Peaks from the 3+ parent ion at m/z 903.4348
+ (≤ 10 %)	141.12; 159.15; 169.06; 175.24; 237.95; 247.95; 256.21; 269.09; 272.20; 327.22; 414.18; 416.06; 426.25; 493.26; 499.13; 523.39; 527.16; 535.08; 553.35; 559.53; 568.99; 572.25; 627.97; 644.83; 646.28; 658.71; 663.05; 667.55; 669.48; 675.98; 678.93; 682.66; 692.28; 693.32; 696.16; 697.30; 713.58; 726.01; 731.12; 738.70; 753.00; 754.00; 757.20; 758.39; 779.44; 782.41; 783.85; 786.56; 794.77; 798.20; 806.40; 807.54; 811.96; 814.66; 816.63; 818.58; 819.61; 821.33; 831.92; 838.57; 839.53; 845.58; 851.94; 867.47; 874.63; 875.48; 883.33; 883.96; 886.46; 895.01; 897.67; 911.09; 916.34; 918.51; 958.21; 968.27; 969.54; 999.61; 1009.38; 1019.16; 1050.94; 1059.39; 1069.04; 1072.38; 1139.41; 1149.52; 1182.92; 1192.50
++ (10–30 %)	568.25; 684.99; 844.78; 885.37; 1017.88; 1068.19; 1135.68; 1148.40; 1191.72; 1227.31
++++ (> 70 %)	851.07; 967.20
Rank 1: GTPASC[Carbamidomethyl]TTPAENGMVVHTQTDKLHR
Assignment confidence: very high, 99%
PTMs: carbamidomethylation on C6
Molecular formula: C111H182N36O39S2
Error: +0.7 ppm
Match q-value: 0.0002
From protein: Formate dehydrogenase subunit alpha (BK022_05315, A0A1S1P3A3)
Residues: 75-99
Measured neutral mass: 2707.283 Da
Residues whose order the peaks leave open: G1-T2, P9-A10, E11-V16, H17-D21, K22-H24
Fragment matches:
159.15,b2
175.24,y1
256.21,b3
327.22,b4
414.18,b5
553.35,y4
568.25,y9 2+
851.07,y23 3+
883.33,y15 2+
967.20,y17 2+
1017.88,y18 2+
1068.19,y19 2+
1135.68,y9
1148.40,y20 2+
1191.72,y21 2+
1227.31,y22 2+

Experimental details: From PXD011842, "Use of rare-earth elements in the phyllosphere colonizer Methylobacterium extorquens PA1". The origin of the sample is Methylorubrum extorquens PA1. Protease used: trypsin. Spectra from Orbitrap Fusion, fragmentation method HCD. Fragment masses are of low resolution, good to about 0.5 m/z.